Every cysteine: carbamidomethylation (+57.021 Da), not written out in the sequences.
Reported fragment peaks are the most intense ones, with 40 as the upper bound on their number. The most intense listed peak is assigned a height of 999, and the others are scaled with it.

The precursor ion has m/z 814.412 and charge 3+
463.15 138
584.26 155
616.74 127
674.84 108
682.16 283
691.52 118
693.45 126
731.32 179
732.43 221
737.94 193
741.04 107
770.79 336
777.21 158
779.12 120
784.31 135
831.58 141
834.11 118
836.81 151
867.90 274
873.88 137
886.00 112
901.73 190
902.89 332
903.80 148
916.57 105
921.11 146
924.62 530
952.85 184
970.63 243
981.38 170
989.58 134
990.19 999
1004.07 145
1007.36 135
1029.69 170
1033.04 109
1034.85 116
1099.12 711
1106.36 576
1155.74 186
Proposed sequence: DTFVPCGGRPNAININNVEQLI
Reliability: 0.90
Modifications: only the fixed ones
Bonds covered: 9 of 21
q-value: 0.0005
From protein: Probable NAD-specific glutamate dehydrogenase (gdh2, Q9USN5)
Taxon: Schizosaccharomyces pombe
Marked peaks: 990.19 = y_18²⁺ or b_9 | 1099.12 = b_20²⁺ | 970.63 = b_18²⁺ | 1155.74 = b_21²⁺ | 777.21 = b_7 | 584.26 = y_5-NH3 | 921.11 = b_17²⁺ | 463.15 = b_4 | 693.45 = b_13²⁺ | 834.11 = b_8 | 1034.85 = b_19²⁺

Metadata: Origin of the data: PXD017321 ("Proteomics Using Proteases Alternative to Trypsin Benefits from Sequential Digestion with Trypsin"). The sample originates from Schizosaccharomyces pombe OY26. Sample conditions: strain: oy26; material: whole cell lysate; extract: in-gel digest with AspN. The enzyme used for digestion was Asp-N. Acquired on LTQ Orbitrap Elite with CID. The fragment scans are low resolution (about ±0.5 m/z).